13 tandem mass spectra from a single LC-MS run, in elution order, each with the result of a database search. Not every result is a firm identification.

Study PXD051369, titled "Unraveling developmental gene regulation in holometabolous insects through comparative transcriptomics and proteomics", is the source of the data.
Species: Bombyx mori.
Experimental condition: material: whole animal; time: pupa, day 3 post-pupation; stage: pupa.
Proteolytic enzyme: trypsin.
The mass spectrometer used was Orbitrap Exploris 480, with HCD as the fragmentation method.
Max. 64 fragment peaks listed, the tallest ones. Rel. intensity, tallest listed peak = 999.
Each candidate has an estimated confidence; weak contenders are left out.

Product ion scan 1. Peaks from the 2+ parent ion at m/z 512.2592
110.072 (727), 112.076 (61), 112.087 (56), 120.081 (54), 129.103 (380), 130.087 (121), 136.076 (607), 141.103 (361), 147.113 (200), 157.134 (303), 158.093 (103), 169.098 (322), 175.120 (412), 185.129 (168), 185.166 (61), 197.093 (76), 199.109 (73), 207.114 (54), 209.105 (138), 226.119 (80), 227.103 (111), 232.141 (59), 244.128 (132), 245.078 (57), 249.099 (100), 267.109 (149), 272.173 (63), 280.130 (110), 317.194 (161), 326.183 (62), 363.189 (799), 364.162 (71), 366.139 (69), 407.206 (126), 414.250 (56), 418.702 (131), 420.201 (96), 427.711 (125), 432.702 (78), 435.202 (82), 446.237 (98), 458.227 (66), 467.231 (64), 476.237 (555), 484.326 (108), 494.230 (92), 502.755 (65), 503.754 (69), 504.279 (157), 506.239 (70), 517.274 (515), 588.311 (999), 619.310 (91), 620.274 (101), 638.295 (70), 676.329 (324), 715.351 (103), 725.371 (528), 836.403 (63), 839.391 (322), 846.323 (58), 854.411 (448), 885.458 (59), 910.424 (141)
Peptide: LAYGDGK(+57.02)DK - likely, 70%; another sequence or form - unlikely, 30%
Fragment assignments: y1-H2O (129.103); y1-NH3 (130.087); imm. Y (136.076); y1 (147.113); a2 (157.134); b2 (185.129); y2-H2O (244.128); y7++ (420.201); parent-NH3++ (503.754); y4 (504.279); y5 (619.310); y6 (676.329); y7 (839.391); y8 (910.424)

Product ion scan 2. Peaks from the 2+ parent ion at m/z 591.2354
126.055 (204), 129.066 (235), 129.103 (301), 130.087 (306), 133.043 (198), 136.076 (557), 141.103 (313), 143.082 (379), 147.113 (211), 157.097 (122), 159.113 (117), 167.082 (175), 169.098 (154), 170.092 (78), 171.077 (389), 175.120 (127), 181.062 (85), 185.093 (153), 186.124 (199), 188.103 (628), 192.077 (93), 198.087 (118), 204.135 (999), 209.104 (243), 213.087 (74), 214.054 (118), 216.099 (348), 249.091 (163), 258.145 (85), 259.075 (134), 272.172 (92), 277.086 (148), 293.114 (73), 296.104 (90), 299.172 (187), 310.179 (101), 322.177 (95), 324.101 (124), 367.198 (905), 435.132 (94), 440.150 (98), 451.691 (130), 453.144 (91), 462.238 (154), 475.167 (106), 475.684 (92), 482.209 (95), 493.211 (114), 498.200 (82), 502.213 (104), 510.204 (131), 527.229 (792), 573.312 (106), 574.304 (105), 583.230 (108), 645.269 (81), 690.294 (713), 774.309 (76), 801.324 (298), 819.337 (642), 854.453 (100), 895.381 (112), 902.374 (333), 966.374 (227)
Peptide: none found

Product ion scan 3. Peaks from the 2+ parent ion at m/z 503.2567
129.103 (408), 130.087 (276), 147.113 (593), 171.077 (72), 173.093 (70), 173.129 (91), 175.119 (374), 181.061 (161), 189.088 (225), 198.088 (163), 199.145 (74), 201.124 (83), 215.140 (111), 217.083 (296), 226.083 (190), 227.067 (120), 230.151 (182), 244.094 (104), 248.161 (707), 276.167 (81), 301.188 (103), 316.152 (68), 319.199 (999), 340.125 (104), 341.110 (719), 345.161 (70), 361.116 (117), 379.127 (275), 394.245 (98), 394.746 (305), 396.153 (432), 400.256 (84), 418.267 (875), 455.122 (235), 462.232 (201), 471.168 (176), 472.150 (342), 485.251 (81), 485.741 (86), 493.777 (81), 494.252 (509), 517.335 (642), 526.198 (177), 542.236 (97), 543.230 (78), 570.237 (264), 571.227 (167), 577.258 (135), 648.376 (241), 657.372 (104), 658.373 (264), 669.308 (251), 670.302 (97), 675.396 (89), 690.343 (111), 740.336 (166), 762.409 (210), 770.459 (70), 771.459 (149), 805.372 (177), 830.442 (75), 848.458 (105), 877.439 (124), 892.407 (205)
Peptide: QN(+0.98)NMVVATK - confident, 99%
Mods: deamidation on N2 | Mass error: +2.7 ppm | Matched intensity: 60% | Bonds covered: 8 of 8
Fragment assignments: y1-H2O (129.103); y1-NH3 (130.087); y1 (147.113); AT internal (173.093); VV internal (199.145); y4-NH3++ (201.124); b2-H2O (226.083); b2-NH3 (227.067); y2-H2O (230.151); b2 (244.094); y2 (248.161); y3-H2O (301.188); y3 (319.199); b3-H2O (340.125); b3-NH3 (341.110); NMV internal (345.161); N(+0.98)NM internal (361.116); y4-H2O (400.256); y4 (418.267); b4-H2O (471.168); b4-NH3 (472.150); parent-H2O++ (494.252); y5 (517.335); b5-H2O (570.237); y6 (648.376); b6-H2O (669.308); b7-H2O (740.336); y8 (877.439)

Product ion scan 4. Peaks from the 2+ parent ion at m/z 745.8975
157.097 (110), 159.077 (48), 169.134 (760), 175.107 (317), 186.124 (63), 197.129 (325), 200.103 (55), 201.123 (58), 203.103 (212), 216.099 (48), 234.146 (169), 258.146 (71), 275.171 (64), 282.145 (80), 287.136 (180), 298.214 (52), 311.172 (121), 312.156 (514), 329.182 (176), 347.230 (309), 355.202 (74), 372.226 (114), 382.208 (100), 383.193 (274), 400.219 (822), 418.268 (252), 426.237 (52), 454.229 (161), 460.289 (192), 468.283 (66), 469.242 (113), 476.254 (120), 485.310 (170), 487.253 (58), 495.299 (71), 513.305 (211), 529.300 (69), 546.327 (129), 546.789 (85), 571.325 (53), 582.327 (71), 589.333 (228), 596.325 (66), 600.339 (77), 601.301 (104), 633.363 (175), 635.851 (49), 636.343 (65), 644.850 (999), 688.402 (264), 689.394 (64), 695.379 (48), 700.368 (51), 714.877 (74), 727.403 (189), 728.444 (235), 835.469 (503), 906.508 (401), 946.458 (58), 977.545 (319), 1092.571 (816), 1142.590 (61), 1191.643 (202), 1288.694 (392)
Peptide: TTPVDAAFVEK(+57.02)QK - likely, 75%; another sequence or form - unlikely, 25%
Fragment assignments: PV-CO internal (169.134); a2 (175.107); PV internal (197.129); b2 (203.103); y2-NH3 (258.146); y2 (275.171); b3-H2O (282.145); PVD internal (312.156); PVDA internal (383.193); PVDAA internal (454.229); y3 (460.289); y9++ (546.789); y4-H2O (571.325); y4 (589.333); y10++ (596.325); PVDAAF internal (601.301); y11-H2O++ (635.851); y11-NH3++ (636.343); y11++ (644.850); y5 (688.402); y12++ (695.379); y6 (835.469); y7 (906.508); y8 (977.545); y9 (1092.571); y10 (1191.643); y11 (1288.694)

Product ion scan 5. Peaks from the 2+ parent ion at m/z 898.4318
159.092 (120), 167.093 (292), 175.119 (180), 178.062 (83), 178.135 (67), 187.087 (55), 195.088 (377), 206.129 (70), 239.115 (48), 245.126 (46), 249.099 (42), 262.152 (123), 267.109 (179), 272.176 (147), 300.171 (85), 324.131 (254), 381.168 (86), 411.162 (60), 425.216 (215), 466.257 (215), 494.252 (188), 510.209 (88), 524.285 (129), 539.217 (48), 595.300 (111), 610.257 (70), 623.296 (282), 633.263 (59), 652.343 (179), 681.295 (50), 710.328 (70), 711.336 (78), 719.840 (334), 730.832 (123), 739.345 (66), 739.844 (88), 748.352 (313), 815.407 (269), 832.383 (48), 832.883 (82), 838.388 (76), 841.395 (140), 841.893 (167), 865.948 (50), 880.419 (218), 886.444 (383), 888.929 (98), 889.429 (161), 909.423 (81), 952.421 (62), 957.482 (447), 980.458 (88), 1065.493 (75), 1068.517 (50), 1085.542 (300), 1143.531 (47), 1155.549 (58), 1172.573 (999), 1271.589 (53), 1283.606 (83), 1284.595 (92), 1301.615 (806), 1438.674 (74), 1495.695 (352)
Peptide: LWGHESQAAYQVYSR via the M+1 peak - confident, 99%
Mods: none | Matched intensity: 90% | Bonds covered: 14 of 14 | Protein match: Beta-hexosaminidase (BmGlcNAcase2, A4PHN7) | Taxon: Bombyx mori
Fragment assignments: imm. W (159.092); GH-CO internal (167.093); y1 (175.119); GH internal (195.088); HE-CO internal (239.115); y2-NH3 (245.126); HE-H2O internal (249.099); y2 (262.152); HE internal (267.109); a2 (272.176); b2 (300.171); GHE internal (324.131); WGH internal (381.168); GHES internal (411.162); y3 (425.216); a4 (466.257); b4 (494.252); WGHE internal (510.209); y4 (524.285); a5 (595.300); b5 (623.296); y5 (652.343); b6 (710.328); b6 13C (711.336); y12++ (719.840); y13-H2O++ (739.345); y13-NH3++ (739.844); y13++ (748.352); y6 (815.407); y14-H2O++ (832.383); y14-NH3++ (832.883); b7 (838.388); y14++ (841.395); y14++ 13C (841.893); y7 (886.444); parent-H2O++ (888.929); parent-NH3++ (889.429); b8 (909.423); y8 (957.482); b9 (980.458); y9-NH3 (1068.517); y9 (1085.542); b10 (1143.531); y10-NH3 (1155.549); y10 (1172.573); b11 (1271.589); y11-H2O (1283.606); y11-NH3 (1284.595); y11 (1301.615); y12 (1438.674); y13 (1495.695)

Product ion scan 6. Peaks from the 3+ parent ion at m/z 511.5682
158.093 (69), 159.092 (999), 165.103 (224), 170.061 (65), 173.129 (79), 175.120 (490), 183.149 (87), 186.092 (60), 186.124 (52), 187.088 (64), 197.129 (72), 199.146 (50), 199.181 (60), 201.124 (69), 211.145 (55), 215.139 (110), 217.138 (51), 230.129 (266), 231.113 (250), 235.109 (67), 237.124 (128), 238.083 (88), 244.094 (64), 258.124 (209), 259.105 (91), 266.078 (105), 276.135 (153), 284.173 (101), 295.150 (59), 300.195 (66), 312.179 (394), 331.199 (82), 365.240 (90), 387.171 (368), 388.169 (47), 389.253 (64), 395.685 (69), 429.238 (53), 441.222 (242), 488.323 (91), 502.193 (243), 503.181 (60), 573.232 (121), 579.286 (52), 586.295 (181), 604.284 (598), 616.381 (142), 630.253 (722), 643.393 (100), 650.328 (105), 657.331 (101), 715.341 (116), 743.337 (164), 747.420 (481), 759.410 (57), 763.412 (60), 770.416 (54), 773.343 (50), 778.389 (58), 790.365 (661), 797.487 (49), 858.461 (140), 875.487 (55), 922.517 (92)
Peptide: QFED(-18.01)AGIWYEHR - possible, 45%; QFE(-18.01)DAGIWYEHR - unlikely, 20%; another sequence or form - unlikely, 35%
The peaks do not settle the modification site.
Fragment assignments for the leading candidate: y1-NH3 (158.093); imm. W (159.092); y1 (175.120); b2-H2O (258.124); b2-NH3 (259.105); b2 (276.135); y2-NH3 (295.150); y2 (312.179); b3-H2O (387.171); y5++ (395.685); y3 (441.222); b4 (502.193); b5 (573.232); y4 (604.284); b6 (630.253); a7 (715.341); b7 (743.337); y5-NH3 (773.343); y5 (790.365)

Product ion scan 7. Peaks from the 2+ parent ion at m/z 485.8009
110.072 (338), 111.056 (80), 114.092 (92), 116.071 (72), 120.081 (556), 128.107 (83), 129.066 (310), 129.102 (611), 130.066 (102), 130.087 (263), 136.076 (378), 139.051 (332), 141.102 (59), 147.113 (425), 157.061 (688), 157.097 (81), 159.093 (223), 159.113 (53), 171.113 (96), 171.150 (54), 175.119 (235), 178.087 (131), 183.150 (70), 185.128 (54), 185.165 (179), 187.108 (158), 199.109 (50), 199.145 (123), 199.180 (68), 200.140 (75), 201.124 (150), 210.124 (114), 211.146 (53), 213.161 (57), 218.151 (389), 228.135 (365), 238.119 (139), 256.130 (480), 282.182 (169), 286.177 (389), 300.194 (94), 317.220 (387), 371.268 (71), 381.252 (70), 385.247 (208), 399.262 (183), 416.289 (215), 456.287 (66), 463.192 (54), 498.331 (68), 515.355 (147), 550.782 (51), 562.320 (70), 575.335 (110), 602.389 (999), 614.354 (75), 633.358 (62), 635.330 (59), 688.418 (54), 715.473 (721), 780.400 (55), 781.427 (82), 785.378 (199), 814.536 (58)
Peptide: (+42.01)-GGVISVVVAK - probable, 85%; another sequence or form - unlikely, 15%
Mods: acetylation on the N-terminus | Mass error: +1.4 ppm | Matched intensity: 68% | Bonds covered: 8 of 9
Fragment assignments: a2 (129.066); y1-H2O (129.102); y1-NH3 (130.087); b2-H2O (139.051); y1 (147.113); b2 (157.061); GV internal (157.097); SV-CO internal (159.113); VA internal (171.113); VV-CO internal (171.150); VI-CO internal (185.165); SV internal (187.108); VV internal (199.145); y2-H2O (200.140); y2-NH3 (201.124); VI internal (213.161); y2 (218.151); a3 (228.135); b3-H2O (238.119); b3 (256.130); SVV internal (286.177); y3-NH3 (300.194); y3 (317.220); SVVV internal (385.247); y4-NH3 (399.262); y4 (416.289); y5-NH3 (498.331); y5 (515.355); y6 (602.389); y7 (715.473); y8 (814.536)

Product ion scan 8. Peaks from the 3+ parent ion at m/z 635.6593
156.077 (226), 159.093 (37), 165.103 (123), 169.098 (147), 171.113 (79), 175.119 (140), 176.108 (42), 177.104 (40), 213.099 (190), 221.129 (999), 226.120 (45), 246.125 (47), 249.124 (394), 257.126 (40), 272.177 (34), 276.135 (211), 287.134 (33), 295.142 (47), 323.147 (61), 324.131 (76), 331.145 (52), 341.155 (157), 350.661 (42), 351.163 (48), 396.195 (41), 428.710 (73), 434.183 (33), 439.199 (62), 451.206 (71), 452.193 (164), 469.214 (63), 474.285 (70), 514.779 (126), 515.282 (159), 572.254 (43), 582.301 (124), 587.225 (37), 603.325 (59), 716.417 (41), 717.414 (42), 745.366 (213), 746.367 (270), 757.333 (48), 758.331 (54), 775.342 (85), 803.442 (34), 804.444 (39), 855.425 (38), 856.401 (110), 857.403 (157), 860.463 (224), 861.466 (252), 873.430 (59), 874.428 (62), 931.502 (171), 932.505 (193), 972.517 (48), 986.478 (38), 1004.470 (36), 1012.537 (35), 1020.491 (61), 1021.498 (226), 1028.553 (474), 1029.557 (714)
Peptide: AVC(+57.02)TGTQGVPAGSIEWIR via the M+3 peak - confident, 99%
Mods: carbamidomethylation on C3 | Matched intensity: 43% | Bonds covered: 11 of 17
Fragment assignments: imm. W (159.093); b2 (171.113); y1 (175.119); PAG internal (226.120); GTQ internal (287.134); b3 (331.145); y3 (474.285); y9++ (514.779); y9++ 13C (515.282); b6-H2O (572.254); y4 (603.325); y5 (716.417); y5 13C (717.414); b8-H2O (757.333); b8-H2O 13C (758.331); b8 (775.342); y6 (803.442); y6 13C (804.444); b9-H2O (856.401); b9-H2O 13C (857.403); y7 (860.463); y7 13C (861.466); y8 (931.502); y8 13C (932.505); y9 (1028.553); y9 13C (1029.557)

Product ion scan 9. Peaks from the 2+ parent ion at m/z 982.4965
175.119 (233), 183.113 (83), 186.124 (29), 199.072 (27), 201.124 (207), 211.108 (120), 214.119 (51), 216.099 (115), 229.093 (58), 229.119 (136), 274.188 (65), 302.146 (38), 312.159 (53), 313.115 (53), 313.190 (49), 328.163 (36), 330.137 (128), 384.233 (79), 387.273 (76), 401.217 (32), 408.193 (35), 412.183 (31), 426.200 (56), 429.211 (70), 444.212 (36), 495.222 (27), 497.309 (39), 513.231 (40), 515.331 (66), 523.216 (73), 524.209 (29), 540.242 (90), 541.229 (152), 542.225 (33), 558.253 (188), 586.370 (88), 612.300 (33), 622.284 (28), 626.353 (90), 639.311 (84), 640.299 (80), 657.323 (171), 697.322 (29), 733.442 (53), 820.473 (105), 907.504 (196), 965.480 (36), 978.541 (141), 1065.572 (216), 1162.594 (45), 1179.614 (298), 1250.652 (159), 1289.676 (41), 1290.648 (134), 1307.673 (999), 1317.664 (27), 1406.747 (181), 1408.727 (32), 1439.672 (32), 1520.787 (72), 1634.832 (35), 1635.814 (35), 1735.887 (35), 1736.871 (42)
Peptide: (+42.01)-SVTNNVGANSASSFAQLVR - possible, 45%; another sequence or form - possible, 55%
Fragment assignments: y1 (175.119); NV-CO internal (186.124); a2 (201.124); b2-H2O (211.108); NV internal (214.119); TN internal (216.099); NN internal (229.093); b2 (229.119); y2 (274.188); b3-H2O (312.159); AQL internal (313.190); NNV internal (328.163); y3 (387.273); b4-H2O (426.200); VTNN internal (429.211); b4 (444.212); y4 (515.331); b5-H2O (540.242); b5-NH3 (541.229); b5 (558.253); y5 (586.370); b6-H2O (639.311); b6-NH3 (640.299); b6 (657.323); b7-NH3 (697.322); y6 (733.442); y7 (820.473); y8 (907.504); y9 (978.541); y10 (1065.572); y11-NH3 (1162.594); y11 (1179.614); y12 (1250.652); y13-H2O (1289.676); y13-NH3 (1290.648); y13 (1307.673); y14 (1406.747); y15 (1520.787); y16 (1634.832); y17 (1735.887)

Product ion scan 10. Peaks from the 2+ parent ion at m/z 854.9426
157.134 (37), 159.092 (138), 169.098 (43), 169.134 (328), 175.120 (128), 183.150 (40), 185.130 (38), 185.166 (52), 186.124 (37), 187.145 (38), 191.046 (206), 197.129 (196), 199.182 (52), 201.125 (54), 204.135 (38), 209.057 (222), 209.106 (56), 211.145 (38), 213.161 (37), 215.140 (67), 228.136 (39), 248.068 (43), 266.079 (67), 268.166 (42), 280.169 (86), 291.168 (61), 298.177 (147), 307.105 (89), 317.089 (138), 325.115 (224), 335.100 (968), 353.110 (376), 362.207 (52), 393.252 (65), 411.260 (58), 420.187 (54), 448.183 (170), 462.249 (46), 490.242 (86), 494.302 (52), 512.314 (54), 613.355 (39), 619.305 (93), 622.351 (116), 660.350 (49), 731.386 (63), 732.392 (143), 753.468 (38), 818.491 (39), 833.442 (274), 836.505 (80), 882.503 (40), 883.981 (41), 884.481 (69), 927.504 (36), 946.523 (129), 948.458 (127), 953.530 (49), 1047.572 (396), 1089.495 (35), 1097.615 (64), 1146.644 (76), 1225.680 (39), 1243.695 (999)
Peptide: EGGSIPVTITLQEASGK with a sodium ion in place of a proton (+21.982 Da); the site is not settled - probable, 90%
Protein match: Peptidase M20 dimerisation domain-containing protein (A0A8R2APB7) | Taxon: Bombyx mori
Fragment assignments: PV-CO internal (169.134); IP-CO internal (183.150); y2-H2O (186.124); TI-CO internal (187.145); b2-H2O (191.046); PV internal (197.129); SI internal (201.125); y2 (204.135); b2 (209.057); IP internal (211.145); TI internal (215.140); b3-H2O (248.068); b3 (266.079); SIP-H2O internal (280.169); y3 (291.168); SIP internal (298.177); a4 (325.115); b4-H2O (335.100); b4 (353.110); y4 (362.207); IPVT internal (411.260); b5-H2O (448.183); PVTIT internal (512.314); y12-H2O++ (613.355); y6 (619.305); y12++ (622.351); y7 (732.392); y8 (833.442); y9 (946.523); y10 (1047.572); y11 (1146.644); y12-H2O (1225.680); y12 (1243.695)

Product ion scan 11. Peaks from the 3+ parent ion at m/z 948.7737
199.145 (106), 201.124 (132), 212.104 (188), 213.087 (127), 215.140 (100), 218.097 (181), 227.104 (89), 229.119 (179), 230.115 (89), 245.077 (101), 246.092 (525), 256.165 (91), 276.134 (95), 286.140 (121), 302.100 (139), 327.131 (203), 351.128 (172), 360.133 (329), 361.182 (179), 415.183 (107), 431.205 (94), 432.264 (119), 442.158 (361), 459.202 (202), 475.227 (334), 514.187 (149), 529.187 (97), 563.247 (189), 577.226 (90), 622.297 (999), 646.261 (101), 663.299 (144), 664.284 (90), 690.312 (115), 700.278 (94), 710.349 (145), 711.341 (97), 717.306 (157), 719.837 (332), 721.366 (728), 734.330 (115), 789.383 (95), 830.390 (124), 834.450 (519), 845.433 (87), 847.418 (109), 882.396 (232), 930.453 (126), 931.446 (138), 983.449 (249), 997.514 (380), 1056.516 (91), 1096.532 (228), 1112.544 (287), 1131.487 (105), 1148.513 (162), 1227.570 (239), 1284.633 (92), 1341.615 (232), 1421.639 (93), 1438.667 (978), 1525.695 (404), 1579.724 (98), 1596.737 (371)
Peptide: NMNVGFALDEGVASPNDDYLVFNGER via the M+1 peak - confident, 99%
Mods: none | Matched intensity: 75% | Bonds covered: 19 of 25 | Protein match: N-acyl-aliphatic-L-amino acid amidohydrolase (Q2F5U1) | Taxon: Bombyx mori
Fragment assignments: LD-CO internal (201.124); PN internal (212.104); a2 (218.097); LD internal (229.119); DE internal (245.077); b2 (246.092); GFA internal (276.134); EGV internal (286.140); DEG internal (302.100); PND internal (327.131); b3 (360.133); y3 (361.182); LDEG internal (415.183); a4 (431.205); PNDD internal (442.158); b4 (459.202); y4 (475.227); y5 (622.297); b6-NH3 (646.261); b6 (663.299); b7-NH3 (717.306); y12++ (719.837); y6 (721.366); b7 (734.330); b8-NH3 (830.390); y7 (834.450); b8 (847.418); y8 (997.514); y9 (1112.544); b11-NH3 (1131.487); b11 (1148.513); y10 (1227.570); y11 (1341.615); y12-NH3 (1421.639); y12 (1438.667); y13 (1525.695); y14-NH3 (1579.724); y14 (1596.737)

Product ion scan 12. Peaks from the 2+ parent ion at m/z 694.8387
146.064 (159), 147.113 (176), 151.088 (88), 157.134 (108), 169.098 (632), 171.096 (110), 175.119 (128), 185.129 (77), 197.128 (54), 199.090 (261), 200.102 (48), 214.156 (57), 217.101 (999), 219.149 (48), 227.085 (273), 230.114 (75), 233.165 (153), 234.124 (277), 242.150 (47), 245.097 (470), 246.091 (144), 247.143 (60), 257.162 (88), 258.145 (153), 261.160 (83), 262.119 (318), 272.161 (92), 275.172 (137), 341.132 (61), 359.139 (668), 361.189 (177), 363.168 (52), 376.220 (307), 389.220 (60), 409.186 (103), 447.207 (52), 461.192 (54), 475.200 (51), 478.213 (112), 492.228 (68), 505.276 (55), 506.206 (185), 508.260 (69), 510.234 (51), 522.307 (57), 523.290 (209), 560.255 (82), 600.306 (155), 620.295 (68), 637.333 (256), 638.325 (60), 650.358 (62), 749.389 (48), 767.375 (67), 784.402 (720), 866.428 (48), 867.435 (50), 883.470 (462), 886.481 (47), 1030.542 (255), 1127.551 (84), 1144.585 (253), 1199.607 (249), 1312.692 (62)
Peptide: (+26.02)-AM(+15.99)NFVFNFTQK - probable, 90%
Mods: an acetaldehyde adduct on the N-terminus and oxidation on M2 | Mass error: +2.4 ppm | Matched intensity: 67% | Bonds covered: 9 of 10 | Protein match: Odorant binding protein (fmxg11J9, C0SQ82) | Taxon: Bombyx mori
Fragment assignments: y1 (147.113); a2 (217.101); FV-CO internal (219.149); b2-H2O (227.085); TQ internal (230.114); NF-CO internal (234.124); b2 (245.097); FV internal (247.143); y2-H2O (257.162); y2-NH3 (258.145); NF internal (262.119); y2 (275.172); b3-H2O (341.132); b3 (359.139); NFV internal (361.189); NFT internal (363.168); y3 (376.220); FNF internal (409.186); a4 (478.213); y4-H2O (505.276); b4 (506.206); NFVF internal (508.260); FNFT internal (510.234); y4 (523.290); y5 (637.333); y6-NH3 (767.375); y6 (784.402); y7 (883.470); y8 (1030.542); y9-NH3 (1127.551); y9 (1144.585)

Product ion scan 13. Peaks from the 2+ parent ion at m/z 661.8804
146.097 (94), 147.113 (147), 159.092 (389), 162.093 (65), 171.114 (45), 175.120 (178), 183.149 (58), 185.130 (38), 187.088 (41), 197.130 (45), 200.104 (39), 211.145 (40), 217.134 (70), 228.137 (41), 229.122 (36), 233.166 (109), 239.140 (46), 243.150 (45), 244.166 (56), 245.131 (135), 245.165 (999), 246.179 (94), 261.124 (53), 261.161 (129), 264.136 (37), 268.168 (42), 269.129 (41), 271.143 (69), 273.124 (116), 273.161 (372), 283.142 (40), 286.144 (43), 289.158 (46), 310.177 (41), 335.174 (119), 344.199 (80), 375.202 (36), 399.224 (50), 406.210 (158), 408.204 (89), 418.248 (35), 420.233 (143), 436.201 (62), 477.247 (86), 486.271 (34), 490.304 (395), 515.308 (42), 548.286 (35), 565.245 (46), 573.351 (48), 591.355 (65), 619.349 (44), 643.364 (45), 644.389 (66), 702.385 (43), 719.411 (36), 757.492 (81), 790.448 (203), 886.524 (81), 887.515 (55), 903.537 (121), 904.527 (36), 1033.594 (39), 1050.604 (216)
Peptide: (+26.02)-FVFLAQTPFVK - likely, 80%; another sequence or form - unlikely, 20%
Fragment assignments: a1 (146.097); y1 (147.113); LA internal (185.130); AQ internal (200.104); PF-CO internal (217.134); FL-CO internal (233.166); PF internal (245.131); a2 (245.165); y2 (246.179); FL internal (261.161); b2 (273.161); PFV internal (344.199); b3 (420.233); y4 (490.304); b4-H2O (515.308); y5 (591.355); y6-NH3 (702.385); y6 (719.411); y7 (790.448); y8 (903.537); y9 (1050.604)